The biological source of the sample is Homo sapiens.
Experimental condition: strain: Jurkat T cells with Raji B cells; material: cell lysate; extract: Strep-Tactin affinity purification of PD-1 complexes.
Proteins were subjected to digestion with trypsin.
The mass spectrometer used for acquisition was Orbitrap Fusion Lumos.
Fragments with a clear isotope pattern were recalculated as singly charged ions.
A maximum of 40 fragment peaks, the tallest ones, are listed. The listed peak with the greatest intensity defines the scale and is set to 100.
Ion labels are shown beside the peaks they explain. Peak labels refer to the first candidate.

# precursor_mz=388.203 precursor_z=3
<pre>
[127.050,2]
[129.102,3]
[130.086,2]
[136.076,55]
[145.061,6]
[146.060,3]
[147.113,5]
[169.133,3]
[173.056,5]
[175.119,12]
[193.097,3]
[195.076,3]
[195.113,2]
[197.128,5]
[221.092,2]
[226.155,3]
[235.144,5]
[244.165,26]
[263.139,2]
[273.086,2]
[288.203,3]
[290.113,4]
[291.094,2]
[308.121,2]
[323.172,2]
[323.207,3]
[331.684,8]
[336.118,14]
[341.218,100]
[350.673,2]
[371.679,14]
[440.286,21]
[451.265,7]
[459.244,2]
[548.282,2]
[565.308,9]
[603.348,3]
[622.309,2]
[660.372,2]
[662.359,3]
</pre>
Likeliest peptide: unassigned
Precursor neutral mass: 1161.587 Da